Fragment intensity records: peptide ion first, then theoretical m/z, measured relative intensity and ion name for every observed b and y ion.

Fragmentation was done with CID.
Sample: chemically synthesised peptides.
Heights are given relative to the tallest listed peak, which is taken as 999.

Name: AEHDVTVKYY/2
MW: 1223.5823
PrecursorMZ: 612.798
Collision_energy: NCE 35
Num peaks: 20
182.081 18 y1
201.087 18 b2
338.146 140 b3
345.145 719 y2
440.730 70 b8++
453.173 210 b4
473.239 386 y3
512.759 789 y8++
522.261 999 b9++
552.241 403 b5
572.308 105 y4
577.280 70 y9++
653.289 175 b6
673.356 245 y5
752.357 683 b7
772.424 158 y6
880.452 561 b8
887.451 228 y7
1024.510 70 y8
1043.516 70 b9

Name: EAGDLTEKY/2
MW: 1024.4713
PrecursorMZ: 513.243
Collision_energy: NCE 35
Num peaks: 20
182.081 853 y1
201.087 40 b2
258.108 27 b3
310.176 453 y2
327.179 27 y5++
373.135 13 b4
384.692 27 y6++
413.203 333 y7++
422.706 133 b8++
439.219 506 y3
448.722 40 y8++
486.219 253 b5
540.266 999 y4
587.267 13 b6
653.350 346 y5
716.310 53 b7
768.377 40 y6
825.399 213 y7
844.405 186 b8
896.436 13 y8

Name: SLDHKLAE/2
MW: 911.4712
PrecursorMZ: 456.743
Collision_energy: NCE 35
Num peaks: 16
148.060 190 y1
201.123 330 b2
219.098 250 y2
299.171 170 y5++
316.150 170 b3
332.182 20 y3
347.698 200 b6++
356.685 999 y6++
383.216 629 b7++
413.227 240 y7++
460.277 60 y4
581.304 130 b5
597.336 549 y5
694.388 380 b6
712.362 929 y6
765.425 310 b7

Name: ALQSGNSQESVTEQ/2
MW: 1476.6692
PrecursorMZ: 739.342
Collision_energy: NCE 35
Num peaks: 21
276.119 70 y2
313.187 60 b3
377.167 500 y3
400.219 40 b4
457.241 20 b5
476.235 80 y4
563.267 300 y5
571.283 130 b6
658.315 210 b7
692.310 270 y6
786.374 170 b8
820.368 90 y7
907.400 190 y8
915.417 380 b9
1002.449 100 b10
1021.443 30 y9
1078.465 50 y10
1101.517 999 b11
1165.497 190 y11
1202.565 290 b12
1331.607 529 b13

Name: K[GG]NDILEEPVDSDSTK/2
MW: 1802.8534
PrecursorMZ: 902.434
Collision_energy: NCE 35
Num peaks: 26
335.193 50 y3
357.188 40 b2
450.219 20 y4
472.215 60 b3
537.251 180 y5
585.299 190 b4
652.278 150 y6
698.383 210 b5
724.344 10 y13++
751.347 20 y7
781.365 10 y14++
827.426 330 b6
848.400 999 y8
956.468 430 b7
977.442 360 y9
1106.485 400 y10
1152.589 70 b9
1219.569 539 y11
1267.616 110 b10
1332.653 130 y12
1354.649 10 b11
1447.680 130 y13
1469.675 50 b12
1556.708 10 b13
1561.723 20 y14
1657.755 10 b14

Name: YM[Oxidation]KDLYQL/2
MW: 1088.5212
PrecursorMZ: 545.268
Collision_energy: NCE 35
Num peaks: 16
260.160 110 y2
277.618 20 b4++
311.106 140 b2
415.691 60 b6++
423.224 120 y3
439.201 90 b3
463.736 10 y7++
479.721 999 b7++
536.308 150 y4
554.228 30 b4
651.335 20 y5
667.312 160 b5
779.430 519 y6
830.375 350 b6
926.465 40 y7
958.434 80 b7

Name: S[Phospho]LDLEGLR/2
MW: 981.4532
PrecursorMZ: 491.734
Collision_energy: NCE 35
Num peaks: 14
175.119 310 y1
281.090 100 b2
288.203 100 y2
294.179 60 y5++
345.224 440 y3
396.117 330 b3
408.235 30 y7++
474.267 999 y4
509.201 60 b4
587.351 220 y5
638.243 150 b5
695.265 30 b6
702.378 170 y6
808.349 120 b7

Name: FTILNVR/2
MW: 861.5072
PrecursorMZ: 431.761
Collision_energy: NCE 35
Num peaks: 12
175.119 20 y1
249.123 390 b2
274.187 30 y2
307.703 90 y5++
358.227 40 y6++
362.207 40 b3
388.230 220 y3
475.292 70 b4
501.314 430 y4
589.334 10 b5
614.398 999 y5
715.446 80 y6

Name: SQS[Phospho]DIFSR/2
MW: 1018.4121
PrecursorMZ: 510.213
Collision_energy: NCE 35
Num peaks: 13
175.119 70 y1
216.098 470 b2
262.151 360 y2
383.096 90 b3
409.219 999 y3
466.697 120 y7++
498.123 190 b4
522.303 290 y4
611.207 170 b5
637.330 370 y5
758.276 50 b6
804.329 959 y6
845.308 20 b7

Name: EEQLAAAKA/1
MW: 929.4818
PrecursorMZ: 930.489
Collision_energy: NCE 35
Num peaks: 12
289.187 16 y3
360.224 113 y4
387.151 64 b3
431.261 97 y5
500.235 81 b4
544.345 97 y6
571.272 161 b5
642.309 725 b6
672.404 161 y7
713.346 999 b7
801.446 161 y8
841.441 81 b8

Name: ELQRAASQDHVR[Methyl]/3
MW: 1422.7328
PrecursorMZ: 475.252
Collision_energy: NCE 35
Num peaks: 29
189.135 240 y1
213.135 420 y3++
243.134 60 b2
270.648 160 y4++
288.203 280 y2
299.669 20 b5++
334.677 80 y5++
335.188 50 b6++
371.193 30 b3
378.193 500 y6++
413.712 190 y7++
425.262 639 y3
442.733 50 b8++
449.230 150 y8++
500.246 150 b9++
527.294 330 b4
540.289 809 y4
568.776 230 b10++
591.310 999 y10++
598.331 60 b5
618.310 160 b11++
647.852 180 y11++
668.347 280 y5
669.368 250 b6
755.379 380 y6
756.400 210 b7
826.417 40 y7
884.458 50 b8
999.485 90 b9

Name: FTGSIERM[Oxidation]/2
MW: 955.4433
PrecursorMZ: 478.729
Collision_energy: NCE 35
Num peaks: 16
166.053 90 y1
249.123 330 b2
282.644 10 y4++
322.154 80 y2
354.671 40 y6++
393.177 70 b4
396.206 40 b7++
405.195 140 y7++
451.197 320 y3
506.261 50 b5
564.281 150 y4
635.304 30 b6
651.313 80 y5
708.334 999 y6
791.405 140 b7
809.382 70 y7